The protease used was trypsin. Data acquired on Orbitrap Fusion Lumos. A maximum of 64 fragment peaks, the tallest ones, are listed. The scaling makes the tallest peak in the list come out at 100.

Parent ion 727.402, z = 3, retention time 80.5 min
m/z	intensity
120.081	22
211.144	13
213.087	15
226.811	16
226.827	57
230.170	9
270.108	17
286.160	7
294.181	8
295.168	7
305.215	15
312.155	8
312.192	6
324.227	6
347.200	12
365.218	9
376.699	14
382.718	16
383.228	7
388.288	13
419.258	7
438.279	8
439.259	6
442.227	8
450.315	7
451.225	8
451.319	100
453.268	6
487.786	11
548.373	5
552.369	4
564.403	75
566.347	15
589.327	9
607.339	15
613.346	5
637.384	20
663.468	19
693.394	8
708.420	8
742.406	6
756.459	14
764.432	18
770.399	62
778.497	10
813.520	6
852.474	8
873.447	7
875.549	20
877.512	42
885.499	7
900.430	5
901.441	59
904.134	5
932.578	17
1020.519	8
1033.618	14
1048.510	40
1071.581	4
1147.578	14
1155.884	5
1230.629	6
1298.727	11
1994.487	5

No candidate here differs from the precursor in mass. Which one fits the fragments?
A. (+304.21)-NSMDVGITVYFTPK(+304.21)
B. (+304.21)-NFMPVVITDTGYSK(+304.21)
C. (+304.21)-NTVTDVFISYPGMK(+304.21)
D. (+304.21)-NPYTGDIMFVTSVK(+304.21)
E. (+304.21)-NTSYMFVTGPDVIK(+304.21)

E, which is (+304.21)-NTSYMFVTGPDVIK(+304.21).

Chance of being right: 99%
Matched peaks:
120.08,immonium F
213.09,internal PD
270.11,internal GPD
305.22,cleaved tag
312.16,internal PDV
419.26,b1
438.28,y5^2+
451.32,y1
564.40,y2
589.33,b3-18
607.34,b3
663.47,y3
742.41,a4
770.40,b4
778.50,y4
873.45,a5
875.55,y5
901.44,b5
932.58,y6
1020.52,a6
1033.62,y7
1048.51,b6
1147.58,b7